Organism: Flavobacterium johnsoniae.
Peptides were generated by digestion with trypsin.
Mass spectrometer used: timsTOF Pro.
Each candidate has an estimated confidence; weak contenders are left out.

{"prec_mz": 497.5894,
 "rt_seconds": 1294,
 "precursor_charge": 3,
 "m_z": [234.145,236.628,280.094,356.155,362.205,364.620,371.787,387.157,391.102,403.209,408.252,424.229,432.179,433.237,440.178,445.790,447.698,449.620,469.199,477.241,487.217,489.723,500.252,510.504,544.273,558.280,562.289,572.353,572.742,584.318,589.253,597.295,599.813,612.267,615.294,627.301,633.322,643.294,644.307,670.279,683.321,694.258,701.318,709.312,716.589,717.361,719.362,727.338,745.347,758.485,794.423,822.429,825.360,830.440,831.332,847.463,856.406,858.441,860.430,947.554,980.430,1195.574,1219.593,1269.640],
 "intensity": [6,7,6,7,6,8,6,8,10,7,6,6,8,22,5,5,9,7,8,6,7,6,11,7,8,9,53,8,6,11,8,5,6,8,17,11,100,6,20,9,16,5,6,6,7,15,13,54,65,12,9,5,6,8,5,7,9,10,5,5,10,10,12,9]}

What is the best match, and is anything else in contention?
1. DRDLGSTIAEAQSK: high

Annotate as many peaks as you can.
633.322 [y6]; 745.347 [b7]; 727.338 [b7-H2O]; 562.289 [y5]; 433.237 [y4]; 644.307 [b6]; 1219.593 [y12]; 500.252 [b4]; 858.441 [b8]; 387.157 [b3]; 544.273 [y5-H2O]; 830.440 [y8-NH3]; 847.463 [y8]; 234.145 [y2]; 424.229 [y8²⁺]; 362.205 [y3]

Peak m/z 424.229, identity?
m/z 424.229 is due to y8²⁺, that is, the last 8 residues (TIAEAQSK), charge 2+.